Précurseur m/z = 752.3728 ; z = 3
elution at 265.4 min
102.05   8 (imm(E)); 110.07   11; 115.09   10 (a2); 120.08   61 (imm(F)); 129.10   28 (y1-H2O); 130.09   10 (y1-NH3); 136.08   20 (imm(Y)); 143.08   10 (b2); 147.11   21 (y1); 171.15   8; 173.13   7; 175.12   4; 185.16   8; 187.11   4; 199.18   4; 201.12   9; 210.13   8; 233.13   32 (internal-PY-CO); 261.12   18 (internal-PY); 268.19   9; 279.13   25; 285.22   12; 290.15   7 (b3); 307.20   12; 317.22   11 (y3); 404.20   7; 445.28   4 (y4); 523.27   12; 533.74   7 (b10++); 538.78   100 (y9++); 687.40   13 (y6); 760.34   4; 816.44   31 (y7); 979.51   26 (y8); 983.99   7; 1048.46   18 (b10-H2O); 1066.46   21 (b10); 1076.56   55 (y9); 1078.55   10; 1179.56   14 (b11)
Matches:
#1 AAFSESEKDTLPYEELQGLK - almost certain, 99%
Theoretical neutral mass: 2254.1005 Da
Precursor error: -1.7 ppm
From protein: Serine/threonine-protein kinase Nek9 (NEK9, Q8TD19)
Location: 833-852
Taxon: Homo sapiens
Precursor neutral mass: 2254.097 Da
Order not fixed by the main ion series: S4-T10, E15-L16, G18-L19

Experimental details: The sample was prepared from Homo sapiens. Sample conditions: extract: multidrug inhibitor bead kinase enrichment; method: 2 m monolithic silica-C18 column, Q Exactive. For these spectra the fragmentation method was HCD.